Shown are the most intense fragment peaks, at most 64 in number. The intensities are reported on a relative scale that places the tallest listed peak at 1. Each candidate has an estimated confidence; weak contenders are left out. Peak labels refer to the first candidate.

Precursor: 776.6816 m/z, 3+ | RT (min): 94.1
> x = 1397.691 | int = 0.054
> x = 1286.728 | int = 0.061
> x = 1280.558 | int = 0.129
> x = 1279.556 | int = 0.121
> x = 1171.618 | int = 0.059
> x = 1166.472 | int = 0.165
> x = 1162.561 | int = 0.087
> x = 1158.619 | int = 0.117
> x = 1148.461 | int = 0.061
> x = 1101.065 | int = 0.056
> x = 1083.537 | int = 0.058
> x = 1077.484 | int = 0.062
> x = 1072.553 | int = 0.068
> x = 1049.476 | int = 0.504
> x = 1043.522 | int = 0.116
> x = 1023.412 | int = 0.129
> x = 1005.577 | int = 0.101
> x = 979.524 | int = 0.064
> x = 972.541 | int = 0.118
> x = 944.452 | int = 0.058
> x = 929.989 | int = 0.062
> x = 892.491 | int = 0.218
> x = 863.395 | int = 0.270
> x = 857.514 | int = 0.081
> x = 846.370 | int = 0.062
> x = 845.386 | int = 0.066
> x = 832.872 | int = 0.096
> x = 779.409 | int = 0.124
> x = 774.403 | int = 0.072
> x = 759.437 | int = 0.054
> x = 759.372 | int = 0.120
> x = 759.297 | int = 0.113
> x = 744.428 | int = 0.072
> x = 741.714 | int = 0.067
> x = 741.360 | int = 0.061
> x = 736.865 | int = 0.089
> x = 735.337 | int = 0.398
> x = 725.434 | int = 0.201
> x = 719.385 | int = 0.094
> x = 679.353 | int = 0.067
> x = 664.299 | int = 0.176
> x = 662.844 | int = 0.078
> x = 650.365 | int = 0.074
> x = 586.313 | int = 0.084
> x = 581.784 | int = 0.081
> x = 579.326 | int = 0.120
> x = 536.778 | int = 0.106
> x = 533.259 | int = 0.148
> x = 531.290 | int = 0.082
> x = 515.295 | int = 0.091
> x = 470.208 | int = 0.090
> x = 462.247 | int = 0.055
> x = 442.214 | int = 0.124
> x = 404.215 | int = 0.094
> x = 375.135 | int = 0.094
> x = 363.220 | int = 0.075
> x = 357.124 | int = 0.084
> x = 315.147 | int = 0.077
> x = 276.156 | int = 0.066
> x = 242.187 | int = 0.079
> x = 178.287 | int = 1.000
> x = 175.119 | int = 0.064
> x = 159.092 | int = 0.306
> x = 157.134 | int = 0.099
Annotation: 1049.476 y(8) | 735.337 y(6) | 159.092 W immonium | 863.395 y(7) | 664.299 y(5) | 1166.472 b(10) | 533.259 y(4) | 1280.558 b(11) iso1 | 1023.412 b(9) | 1279.556 b(11) | 404.215 y(3) | 375.135 b(3) | 470.208 b(4)-H2O | 1162.561 y(9) | 357.124 b(3)-H2O | 581.784 y(9) 2+ | 276.156 y(2) | 845.386 y(7)-H2O | 846.370 y(7)-NH3 | 1148.461 b(10)-H2O
Top hit: EMNIADYDAE[+14.0157]LWQAMEQEK
How sure: 80%
Precursor neutral mass: 2327.023 Da

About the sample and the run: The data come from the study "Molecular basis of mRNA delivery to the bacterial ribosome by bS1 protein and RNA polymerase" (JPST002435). The sample was prepared from Escherichia coli. Sample conditions: fraction: peptide SEC fraction 8. Protease used: trypsin. Instrument: Orbitrap Fusion Lumos; fragmentation: HCD.